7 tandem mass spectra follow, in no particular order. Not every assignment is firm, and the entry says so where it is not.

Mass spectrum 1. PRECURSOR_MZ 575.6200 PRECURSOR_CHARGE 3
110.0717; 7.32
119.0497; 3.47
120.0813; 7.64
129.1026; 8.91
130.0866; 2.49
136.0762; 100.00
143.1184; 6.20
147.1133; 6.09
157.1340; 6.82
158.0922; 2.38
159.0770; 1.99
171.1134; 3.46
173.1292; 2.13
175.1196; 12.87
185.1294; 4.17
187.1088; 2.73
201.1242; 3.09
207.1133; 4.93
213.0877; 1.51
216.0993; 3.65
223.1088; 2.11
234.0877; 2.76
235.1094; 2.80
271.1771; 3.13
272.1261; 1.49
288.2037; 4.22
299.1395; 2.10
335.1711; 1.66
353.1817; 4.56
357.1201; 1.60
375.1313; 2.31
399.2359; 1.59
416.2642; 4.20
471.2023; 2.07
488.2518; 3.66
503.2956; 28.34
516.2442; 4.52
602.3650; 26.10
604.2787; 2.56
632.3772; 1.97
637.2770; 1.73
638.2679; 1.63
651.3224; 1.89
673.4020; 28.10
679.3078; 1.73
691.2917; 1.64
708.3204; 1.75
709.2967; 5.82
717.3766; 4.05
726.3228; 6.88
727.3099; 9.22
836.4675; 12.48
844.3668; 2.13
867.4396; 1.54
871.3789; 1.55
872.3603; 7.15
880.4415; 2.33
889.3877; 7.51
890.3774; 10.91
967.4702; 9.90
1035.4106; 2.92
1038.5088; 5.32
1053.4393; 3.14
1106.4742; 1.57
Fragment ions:
| m/z | ion |
|---|---|
| 175.1196 | y1 |
| 288.2037 | y2 |
| 416.2642 | y3 |
| 503.2956 | y4 |
| 602.3650 | y5 |
| 673.4020 | y6 |
| 836.4675 | y7 |
| 471.2023 | b4 |
| 726.3228 | b7 |
| 889.3877 | b8 |
| 158.0922 | y1-NH3 |
| 271.1771 | y2-NH3 |
| 399.2359 | y3-NH3 |
| 637.2770 | b6-H2O |
| 871.3789 | b8-H2O |
| 143.1184 | internal-AV-CO |
| 159.0770 | internal-SA |
| 171.1134 | internal-AV |
| 187.1088 | internal-VS |
| 207.1133 | internal-AY-CO |
| 216.0993 | internal-SQ |
| 235.1094 | internal-AY |
| 353.1817 | internal-PPSA |
| 516.2442 | internal-PPSAY |
| 679.3078 | internal-PPSAYY |
| 110.0717 | immonium H |
| 136.0762 | immonium Y |
Best hit: GYH(+15.99)PPSAYYAVSQLR
Confidence: uncertain, 60%
Could also be: GYHP(+15.99)PSAYYAVSQLR (outside chance, 10%)
Localization is not certain.

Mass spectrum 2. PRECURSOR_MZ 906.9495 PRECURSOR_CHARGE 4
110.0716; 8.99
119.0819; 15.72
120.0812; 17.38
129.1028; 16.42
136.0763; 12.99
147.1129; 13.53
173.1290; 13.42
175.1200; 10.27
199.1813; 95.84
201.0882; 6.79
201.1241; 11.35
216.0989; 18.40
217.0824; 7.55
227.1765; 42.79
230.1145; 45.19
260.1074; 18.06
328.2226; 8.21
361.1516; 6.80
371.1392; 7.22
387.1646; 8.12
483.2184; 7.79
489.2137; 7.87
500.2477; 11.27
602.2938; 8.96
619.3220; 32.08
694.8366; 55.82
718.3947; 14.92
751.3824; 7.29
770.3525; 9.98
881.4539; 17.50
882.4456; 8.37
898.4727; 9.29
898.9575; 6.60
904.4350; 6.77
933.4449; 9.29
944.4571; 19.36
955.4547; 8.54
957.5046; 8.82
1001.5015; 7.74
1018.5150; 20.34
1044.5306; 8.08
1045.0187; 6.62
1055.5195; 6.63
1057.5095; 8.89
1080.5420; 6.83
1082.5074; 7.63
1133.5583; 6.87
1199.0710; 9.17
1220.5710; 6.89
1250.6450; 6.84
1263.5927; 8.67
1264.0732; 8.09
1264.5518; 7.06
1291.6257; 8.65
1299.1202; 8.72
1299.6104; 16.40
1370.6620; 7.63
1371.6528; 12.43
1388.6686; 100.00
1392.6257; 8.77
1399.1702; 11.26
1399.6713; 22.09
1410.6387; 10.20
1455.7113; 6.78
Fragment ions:
| m/z | ion |
|---|---|
| 147.1129 | y1 |
| 619.3220 | y6 |
| 718.3947 | y7 |
| 881.4539 | y8 |
| 1018.5150 | y9 |
| 1133.5583 | y10 |
| 1220.5710 | y11 |
| 1291.6257 | y12 |
| 1388.6686 | y13 |
| 694.8366 | y13^2 |
| 751.3824 | y14^2 |
| 944.4571 | y18^2 |
| 1044.5306 | y20^2 |
| 1199.0710 | y23^2 |
| 1263.5927 | y24^2 |
| 1299.1202 | y25^2 |
| 1399.1702 | y27^2 |
| 1455.7113 | y28^2 |
| 227.1765 | b2 |
| 328.2226 | b3 |
| 129.1028 | y1-H2O |
| 602.2938 | y6-NH3 |
| 1001.5015 | y9-NH3 |
| 1370.6620 | y13-H2O |
| 1371.6528 | y13-NH3 |
| 898.4727 | b8-NH3 |
| 199.1813 | a2 |
| 173.1290 | internal-LS-CO |
| 201.0882 | internal-AE |
| 201.1241 | internal-LS |
| 216.0989 | internal-NT |
| 217.0824 | internal-ES |
| 230.1145 | internal-TQ |
| 260.1074 | internal-QM |
| 387.1646 | internal-GNTN |
| 489.2137 | internal-TQMQ |
| 110.0716 | immonium H |
| 120.0812 | immonium F |
| 136.0763 | immonium Y |
| 1399.6713 | y27^2 isotope |
Best hit: LITQMQLSLAESEASLGNTNIPASDHYVGPNGFK + a sodium ion in place of a proton (+21.982 Da) (site open)
Confidence: probable, 90%
Protein match: Laminin subunit gamma-2 (LAMC2, Q13753)
Protein positions: 722-755
Organism: Homo sapiens

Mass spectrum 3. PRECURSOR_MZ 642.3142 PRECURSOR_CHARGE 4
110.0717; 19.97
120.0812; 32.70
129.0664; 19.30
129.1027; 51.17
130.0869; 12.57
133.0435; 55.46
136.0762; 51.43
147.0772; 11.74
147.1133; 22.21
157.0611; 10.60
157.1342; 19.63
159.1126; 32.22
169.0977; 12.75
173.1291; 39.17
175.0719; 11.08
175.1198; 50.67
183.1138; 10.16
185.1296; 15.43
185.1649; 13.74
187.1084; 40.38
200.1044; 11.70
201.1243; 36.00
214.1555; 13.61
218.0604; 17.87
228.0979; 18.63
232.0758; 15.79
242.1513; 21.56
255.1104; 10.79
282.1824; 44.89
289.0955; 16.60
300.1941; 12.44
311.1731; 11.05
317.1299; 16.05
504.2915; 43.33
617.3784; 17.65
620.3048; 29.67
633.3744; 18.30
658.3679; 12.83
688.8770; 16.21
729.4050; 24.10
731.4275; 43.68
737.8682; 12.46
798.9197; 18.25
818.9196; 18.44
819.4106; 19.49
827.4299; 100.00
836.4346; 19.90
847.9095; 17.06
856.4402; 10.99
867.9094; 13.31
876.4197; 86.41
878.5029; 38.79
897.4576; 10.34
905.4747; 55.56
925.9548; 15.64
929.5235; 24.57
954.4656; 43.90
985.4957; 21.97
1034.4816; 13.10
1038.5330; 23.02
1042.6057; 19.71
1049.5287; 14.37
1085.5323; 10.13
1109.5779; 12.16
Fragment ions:
| m/z | ion |
|---|---|
| 175.1198 | y1 |
| 504.2915 | y5 |
| 617.3784 | y6 |
| 731.4275 | y7 |
| 737.8682 | y13^2 |
| 847.9095 | y15^2 |
| 876.4197 | y16^2 |
| 925.9548 | y17^2 |
| 954.4656 | y18^2 |
| 1034.4816 | y19^2 |
| 187.1084 | b2 |
| 300.1941 | b3 |
| 688.8770 | y13-H3PO4^2 |
| 798.9197 | y15-H3PO4^2 |
| 827.4299 | y16-H3PO4^2 |
| 867.9094 | y16-NH3^2 |
| 905.4747 | y18-H3PO4^2 |
| 985.4957 | y19-H3PO4^2 |
| 1049.5287 | y21-H3PO4^2 |
| 169.0977 | b2-H2O |
| 282.1824 | b3-H2O |
| 159.1126 | a2 |
| 129.0664 | internal-AG |
| 157.1342 | internal-LA-CO |
| 173.1291 | internal-SL-CO |
| 183.1138 | internal-SL-H2O |
| 185.1296 | internal-LA |
| 200.1044 | internal-AGA |
| 201.1243 | internal-SL |
| 218.0604 | internal-C(+57.02)G |
| 232.0758 | internal-AC(+57.02) |
| 242.1513 | internal-LAG |
| 317.1299 | internal-C(+57.02)GV |
| 133.0435 | immonium C(cam) |
| 136.0762 | immonium Y |
Best hit: VSLAGAC(+57.02)GVGGYGSRS(+79.97)LYNLGGSKR
Confidence: uncertain, 50%
Could also be: VSLAGAC(+57.02)GVGGYGS(+79.97)RSLYNLGGSKR (uncertain, 45%)
Localization is not certain.
Protein match: Keratin, type II cytoskeletal 5 (KRT5, P13647)
Protein positions: 49-73
Organism: Homo sapiens

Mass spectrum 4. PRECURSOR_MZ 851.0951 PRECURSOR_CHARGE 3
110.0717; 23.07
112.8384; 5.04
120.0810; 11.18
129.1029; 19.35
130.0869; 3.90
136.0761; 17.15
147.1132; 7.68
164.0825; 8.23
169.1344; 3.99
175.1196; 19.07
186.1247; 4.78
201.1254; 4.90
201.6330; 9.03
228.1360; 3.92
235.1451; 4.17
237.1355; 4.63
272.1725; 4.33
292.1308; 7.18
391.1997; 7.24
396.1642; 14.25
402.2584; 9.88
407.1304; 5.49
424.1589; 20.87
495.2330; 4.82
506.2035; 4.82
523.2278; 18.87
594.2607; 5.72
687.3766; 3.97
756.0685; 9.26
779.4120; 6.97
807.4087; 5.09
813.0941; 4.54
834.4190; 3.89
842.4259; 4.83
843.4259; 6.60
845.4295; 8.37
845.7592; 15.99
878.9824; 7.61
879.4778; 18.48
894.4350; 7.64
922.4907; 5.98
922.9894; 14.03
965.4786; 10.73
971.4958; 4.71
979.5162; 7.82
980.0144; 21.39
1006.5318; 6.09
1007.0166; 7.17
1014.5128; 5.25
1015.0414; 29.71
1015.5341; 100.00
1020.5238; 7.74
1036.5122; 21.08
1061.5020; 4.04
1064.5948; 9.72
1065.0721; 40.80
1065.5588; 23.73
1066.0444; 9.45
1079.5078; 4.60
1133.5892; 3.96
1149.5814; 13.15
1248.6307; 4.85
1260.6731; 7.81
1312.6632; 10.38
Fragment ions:
| m/z | ion |
|---|---|
| 175.1196 | y1 |
| 402.2584 | y3 |
| 201.6330 | y3^2 |
| 878.9824 | y16^2 |
| 922.4907 | y17^2 |
| 979.5162 | y18^2 |
| 1015.0414 | y19^2 |
| 424.1589 | b4 |
| 523.2278 | b5 |
| 594.2607 | b6 |
| 407.1304 | b4-NH3 |
| 506.2035 | b5-NH3 |
| 396.1642 | a4 |
| 495.2330 | a5 |
| 845.4295 | p-NH3^3 |
| 110.0717 | immonium H |
| 845.7592 | p-NH3^3 isotope |
Best hit: N(+0.98)GNHVANSPVSIMVVQSEIGDARR
Confidence: uncertain, 55%
Could also be: NGN(+0.98)HVANSPVSIMVVQSEIGDARR (outside chance, 35%)
Localization is not certain.
Protein match: Filamin-B (FLNB, O75369)
Protein positions: 1981-2004
Organism: Homo sapiens

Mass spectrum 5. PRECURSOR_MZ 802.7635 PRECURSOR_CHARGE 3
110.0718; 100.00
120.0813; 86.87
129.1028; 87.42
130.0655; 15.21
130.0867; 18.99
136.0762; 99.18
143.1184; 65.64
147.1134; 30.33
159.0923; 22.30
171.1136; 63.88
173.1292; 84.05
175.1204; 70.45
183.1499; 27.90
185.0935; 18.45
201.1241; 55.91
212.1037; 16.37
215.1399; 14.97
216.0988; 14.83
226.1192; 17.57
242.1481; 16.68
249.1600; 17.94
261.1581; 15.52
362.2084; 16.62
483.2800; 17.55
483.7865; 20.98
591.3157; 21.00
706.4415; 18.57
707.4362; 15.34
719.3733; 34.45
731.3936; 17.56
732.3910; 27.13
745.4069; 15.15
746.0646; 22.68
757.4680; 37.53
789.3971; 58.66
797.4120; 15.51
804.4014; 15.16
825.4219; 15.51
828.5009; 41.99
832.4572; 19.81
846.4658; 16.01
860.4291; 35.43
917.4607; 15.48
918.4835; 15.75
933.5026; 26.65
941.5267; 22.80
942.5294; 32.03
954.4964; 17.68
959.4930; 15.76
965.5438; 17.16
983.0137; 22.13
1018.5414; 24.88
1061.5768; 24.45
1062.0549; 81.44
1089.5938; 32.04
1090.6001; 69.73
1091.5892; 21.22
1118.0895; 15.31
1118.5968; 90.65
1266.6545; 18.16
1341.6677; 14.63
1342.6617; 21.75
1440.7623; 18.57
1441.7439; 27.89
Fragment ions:
| m/z | ion |
|---|---|
| 175.1204 | y1 |
| 757.4680 | y7 |
| 828.5009 | y8 |
| 965.5438 | y9 |
| 483.2800 | y9^2 |
| 719.3733 | y13^2 |
| 797.4120 | y14^2 |
| 918.4835 | y16^2 |
| 983.0137 | y17^2 |
| 1018.5414 | y18^2 |
| 1062.0549 | y19^2 |
| 1118.5968 | y20^2 |
| 746.0646 | y20^3 |
| 171.1136 | b2 |
| 1342.6617 | b12 |
| 1441.7439 | b13 |
| 825.4219 | b15^2 |
| 143.1184 | a2 |
| 110.0718 | immonium H |
| 483.7865 | y9^2 isotope |
Best hit: AVLSAEQ(+0.98)LRDEEVHAGLGELLR
Confidence: probable, 95%
Precursor mass error: +5.7 ppm
Protein match: Serpin H1 (SERPINH1, P50454)
Protein positions: 95-116
Organism: Homo sapiens
Stretches of unproven order: A1-V2, Q7-L8, D10-E12, G16-L21

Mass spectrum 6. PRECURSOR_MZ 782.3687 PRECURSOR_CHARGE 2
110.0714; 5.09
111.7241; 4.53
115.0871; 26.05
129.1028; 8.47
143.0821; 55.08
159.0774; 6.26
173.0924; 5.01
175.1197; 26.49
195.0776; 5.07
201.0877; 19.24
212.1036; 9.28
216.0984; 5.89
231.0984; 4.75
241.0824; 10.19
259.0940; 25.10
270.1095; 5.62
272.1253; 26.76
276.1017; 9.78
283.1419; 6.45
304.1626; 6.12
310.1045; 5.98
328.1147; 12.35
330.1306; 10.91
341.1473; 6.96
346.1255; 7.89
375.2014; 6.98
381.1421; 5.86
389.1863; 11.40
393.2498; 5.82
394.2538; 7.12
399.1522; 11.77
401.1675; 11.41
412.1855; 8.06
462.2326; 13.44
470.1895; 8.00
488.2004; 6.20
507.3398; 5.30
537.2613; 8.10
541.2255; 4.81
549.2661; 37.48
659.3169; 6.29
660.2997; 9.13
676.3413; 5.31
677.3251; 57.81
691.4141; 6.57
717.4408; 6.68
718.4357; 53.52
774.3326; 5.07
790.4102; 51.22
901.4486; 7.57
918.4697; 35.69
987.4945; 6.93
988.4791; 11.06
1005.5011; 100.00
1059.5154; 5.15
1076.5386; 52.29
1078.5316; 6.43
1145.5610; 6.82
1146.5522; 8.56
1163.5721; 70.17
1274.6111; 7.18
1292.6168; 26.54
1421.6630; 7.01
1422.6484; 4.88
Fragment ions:
| m/z | ion |
|---|---|
| 175.1197 | y1 |
| 304.1626 | y2 |
| 375.2014 | y3 |
| 462.2326 | y4 |
| 549.2661 | y5 |
| 677.3251 | y6 |
| 790.4102 | y7 |
| 918.4697 | y8 |
| 1005.5011 | y9 |
| 1076.5386 | y10 |
| 1163.5721 | y11 |
| 1292.6168 | y12 |
| 1421.6630 | y13 |
| 143.0821 | b2 |
| 272.1253 | b3 |
| 401.1675 | b4 |
| 488.2004 | b5 |
| 774.3326 | b8 |
| 659.3169 | y6-H2O |
| 660.2997 | y6-NH3 |
| 901.4486 | y8-NH3 |
| 987.4945 | y9-H2O |
| 988.4791 | y9-NH3 |
| 1059.5154 | y10-NH3 |
| 1145.5610 | y11-H2O |
| 1146.5522 | y11-NH3 |
| 1274.6111 | y12-H2O |
| 470.1895 | b5-H2O |
| 541.2255 | b6-H2O |
| 115.0871 | a2 |
| 159.0774 | internal-SA |
| 173.0924 | internal-AE-CO |
| 201.0877 | internal-AE |
| 216.0984 | internal-SQ |
| 231.0984 | internal-EE-CO |
| 241.0824 | internal-EE-H2O |
| 259.0940 | internal-EE |
| 328.1147 | internal-EES-H2O |
| 330.1306 | internal-AEE |
| 346.1255 | internal-EES |
Best hit: AAEESASQIQSSAQ(+0.98)R
Confidence: secure, 99%
Precursor mass error: +3.6 ppm
Protein match: Laminin subunit beta-3 (LAMB3, Q13751)
Protein positions: 855-869
Organism: Homo sapiens
Stretches of unproven order: none

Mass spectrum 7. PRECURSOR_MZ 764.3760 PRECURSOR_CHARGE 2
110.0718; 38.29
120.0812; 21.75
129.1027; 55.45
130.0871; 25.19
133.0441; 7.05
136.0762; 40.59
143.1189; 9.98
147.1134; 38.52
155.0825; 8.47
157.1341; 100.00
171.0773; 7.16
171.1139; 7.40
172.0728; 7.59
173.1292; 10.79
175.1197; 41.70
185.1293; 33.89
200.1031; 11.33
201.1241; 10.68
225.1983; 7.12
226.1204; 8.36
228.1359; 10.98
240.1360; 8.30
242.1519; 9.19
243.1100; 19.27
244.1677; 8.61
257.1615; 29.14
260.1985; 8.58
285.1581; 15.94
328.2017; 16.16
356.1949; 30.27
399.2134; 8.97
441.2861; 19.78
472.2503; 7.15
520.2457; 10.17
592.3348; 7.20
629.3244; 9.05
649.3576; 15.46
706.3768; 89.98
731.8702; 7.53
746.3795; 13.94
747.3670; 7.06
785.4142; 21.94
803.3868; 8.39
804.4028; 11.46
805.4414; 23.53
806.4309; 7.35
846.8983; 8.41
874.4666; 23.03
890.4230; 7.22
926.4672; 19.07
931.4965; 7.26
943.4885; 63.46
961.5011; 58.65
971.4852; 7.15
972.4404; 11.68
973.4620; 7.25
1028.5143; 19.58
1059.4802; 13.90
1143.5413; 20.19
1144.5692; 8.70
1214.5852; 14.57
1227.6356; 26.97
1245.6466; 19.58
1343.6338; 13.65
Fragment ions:
| m/z | ion |
|---|---|
| 147.1134 | y1 |
| 260.1985 | y2 |
| 592.3348 | y6 |
| 649.3576 | y7 |
| 706.3768 | y8 |
| 805.4414 | y9 |
| 972.4404 | y10 |
| 1059.4802 | y11 |
| 1343.6338 | y15 |
| 185.1293 | b2 |
| 242.1519 | b3 |
| 356.1949 | b5 |
| 129.1027 | y1-H2O |
| 130.0871 | y1-NH3 |
| 874.4666 | y10-H3PO4 |
| 961.5011 | y11-H3PO4 |
| 1245.6466 | y15-H3PO4 |
| 157.1341 | a2 |
| 328.2017 | a5 |
| 143.1189 | internal-IG-CO |
| 171.1139 | internal-IG |
| 172.0728 | internal-GGG |
| 173.1292 | internal-LS-CO |
| 201.1241 | internal-LS |
| 228.1359 | internal-IGG |
| 285.1581 | internal-IGGG |
Best hit: AIGGGLSS(+79.97)VGGGSSTIK
Confidence: secure, 98%
Precursor mass error: +2.2 ppm
Stretches of unproven order: A1-I2, G12-T15

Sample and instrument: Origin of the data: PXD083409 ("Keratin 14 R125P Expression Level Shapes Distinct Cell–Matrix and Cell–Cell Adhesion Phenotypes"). The sample analysed here came from Homo sapiens. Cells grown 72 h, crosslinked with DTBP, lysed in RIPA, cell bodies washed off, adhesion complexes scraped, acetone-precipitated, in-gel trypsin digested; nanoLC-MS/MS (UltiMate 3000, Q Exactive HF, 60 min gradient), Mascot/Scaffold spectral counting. Sample details: material: integrin adhesion complexes from keratinocytes; time: 72 h culture; extract: DTBP-crosslinked integrin adhesion complex isolation, in-gel trypsin digestion. The digesting enzyme was trypsin. Mass spectrometer: Q Exactive HF.